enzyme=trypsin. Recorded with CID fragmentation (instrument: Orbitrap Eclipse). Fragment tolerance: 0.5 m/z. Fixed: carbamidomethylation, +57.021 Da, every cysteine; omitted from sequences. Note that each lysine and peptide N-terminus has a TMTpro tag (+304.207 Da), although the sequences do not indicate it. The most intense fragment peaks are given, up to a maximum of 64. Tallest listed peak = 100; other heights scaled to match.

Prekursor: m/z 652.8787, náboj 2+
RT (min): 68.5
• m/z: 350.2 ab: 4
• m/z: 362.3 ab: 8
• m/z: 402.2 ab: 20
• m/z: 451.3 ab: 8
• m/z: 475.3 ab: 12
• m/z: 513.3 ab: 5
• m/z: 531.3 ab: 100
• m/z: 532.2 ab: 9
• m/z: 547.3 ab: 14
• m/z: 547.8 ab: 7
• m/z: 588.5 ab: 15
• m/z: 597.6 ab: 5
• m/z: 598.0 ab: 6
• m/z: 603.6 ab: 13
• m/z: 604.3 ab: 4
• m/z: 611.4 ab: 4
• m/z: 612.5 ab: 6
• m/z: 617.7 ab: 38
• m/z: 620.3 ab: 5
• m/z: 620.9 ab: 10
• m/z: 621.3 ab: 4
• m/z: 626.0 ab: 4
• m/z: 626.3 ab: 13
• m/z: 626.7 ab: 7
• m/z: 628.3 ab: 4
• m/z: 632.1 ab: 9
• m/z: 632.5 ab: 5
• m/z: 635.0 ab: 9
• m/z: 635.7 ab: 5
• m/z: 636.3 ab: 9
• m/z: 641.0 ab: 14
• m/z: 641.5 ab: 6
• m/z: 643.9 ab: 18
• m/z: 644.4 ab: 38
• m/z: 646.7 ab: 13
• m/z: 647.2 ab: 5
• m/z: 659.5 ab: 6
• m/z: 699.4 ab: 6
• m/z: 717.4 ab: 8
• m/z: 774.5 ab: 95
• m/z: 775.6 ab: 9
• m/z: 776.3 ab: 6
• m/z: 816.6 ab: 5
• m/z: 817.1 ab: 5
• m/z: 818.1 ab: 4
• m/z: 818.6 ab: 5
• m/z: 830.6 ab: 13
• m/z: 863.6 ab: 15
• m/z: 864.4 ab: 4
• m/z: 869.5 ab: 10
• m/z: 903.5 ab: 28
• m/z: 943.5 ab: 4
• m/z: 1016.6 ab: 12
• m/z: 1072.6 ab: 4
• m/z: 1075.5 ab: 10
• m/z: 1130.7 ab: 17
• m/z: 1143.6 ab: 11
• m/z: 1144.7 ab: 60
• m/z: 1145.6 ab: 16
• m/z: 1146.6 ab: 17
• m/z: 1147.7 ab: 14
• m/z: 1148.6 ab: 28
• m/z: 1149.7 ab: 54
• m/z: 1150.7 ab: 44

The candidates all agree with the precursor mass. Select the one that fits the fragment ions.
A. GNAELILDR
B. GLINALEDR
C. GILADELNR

Option: C; peptide: GILADELNR.

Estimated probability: 0.99
Ion assignments: b1 = 362.3, y3 = 402.2, b2 = 475.3, y4-18 = 513.3, y4 = 531.3, y4 isotope = 532.2, b3 = 588.5, y5-18 = 628.3, b4-18 = 641.5, precursor-18^2+ = 643.9, b4 = 659.5, y6-18 = 699.4, y6 = 717.4, b5 = 774.5, b5 isotope = 775.6, y7 = 830.6, b6 = 903.5, y8 = 943.5, b7 = 1016.6, b8 = 1130.7